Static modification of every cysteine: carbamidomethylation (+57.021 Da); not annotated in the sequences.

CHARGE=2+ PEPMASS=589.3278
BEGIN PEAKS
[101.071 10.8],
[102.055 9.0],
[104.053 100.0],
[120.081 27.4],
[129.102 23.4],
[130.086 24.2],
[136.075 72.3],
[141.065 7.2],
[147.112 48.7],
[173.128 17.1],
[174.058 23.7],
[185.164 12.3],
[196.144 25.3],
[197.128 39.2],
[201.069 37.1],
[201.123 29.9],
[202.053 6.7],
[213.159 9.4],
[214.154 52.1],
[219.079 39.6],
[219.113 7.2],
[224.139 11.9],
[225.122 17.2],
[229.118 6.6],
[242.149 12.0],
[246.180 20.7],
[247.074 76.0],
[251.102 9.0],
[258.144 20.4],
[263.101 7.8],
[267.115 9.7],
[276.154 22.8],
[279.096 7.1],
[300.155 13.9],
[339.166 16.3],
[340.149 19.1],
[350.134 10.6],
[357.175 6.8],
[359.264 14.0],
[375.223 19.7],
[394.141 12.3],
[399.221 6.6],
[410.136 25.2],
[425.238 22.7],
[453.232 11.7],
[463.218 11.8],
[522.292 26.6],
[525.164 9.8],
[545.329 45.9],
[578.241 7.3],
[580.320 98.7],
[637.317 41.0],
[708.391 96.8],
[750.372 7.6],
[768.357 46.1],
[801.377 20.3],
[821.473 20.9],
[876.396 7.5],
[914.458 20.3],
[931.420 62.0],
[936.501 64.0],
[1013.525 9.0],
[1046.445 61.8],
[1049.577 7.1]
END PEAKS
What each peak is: 101.071: a1, 102.055: E immonium, 129.102: y1-H2O, 130.086: y1-NH3, 136.075: Y immonium, 147.112: y1, 185.164: internal LV-CO, 201.123: internal LD-CO, 213.159: internal LV, 214.154: a2, 224.139: b2-H2O, 225.122: b2-NH3, 229.118: internal LD, 242.149: b2, 246.180: y2, 300.155: internal GEL, 339.166: b3-H2O, 340.149: b3-NH3, 350.134: internal YGE, 357.175: b3, 359.264: y3, 399.221: internal GELV, 453.232: b4-NH3, 463.218: internal IYGE, 545.329: y5, 580.320: parent-H2O++, 708.391: y6, 801.377: b7-H2O, 821.473: y7, 914.458: b8-H2O, 936.501: y8, 1013.525: b9-H2O, 1049.577: y9
Interpretation: QLDIYGELVK (prob. 99%)
PTMs: none
Elemental formula: C54H88N12O17
Theoretical neutral mass: 1176.6390 Da
Precursor error: +1.7 ppm
Explained intensity: 51%
Protein match: G domain-containing protein (AXG93_509s1460, A0A176WAI1)
Protein's organism: Marchantia polymorpha
Likely also present: MDYMDFVEK/2 at m/z 589.25, with 247.074: b2, 276.154: y2, 375.223: y3, 410.136: b3, 522.292: y4, 637.317: y5, 768.357: y6, 931.420: y7, 1046.445: y8

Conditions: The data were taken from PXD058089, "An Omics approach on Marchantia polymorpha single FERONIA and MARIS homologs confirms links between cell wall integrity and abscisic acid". The sample originates from Marchantia polymorpha. Conditions of this sample: run type: fraction series; material: thallus with rhizoids; pooled conditions: Tak-1, Tak-2, Mpfer-1, Mpmri-1; extract: strong cation exchange fractionation; fraction: SCX fraction 5. Protein cleavage by trypsin. Recorded with HCD fragmentation (instrument: Q Exactive Plus).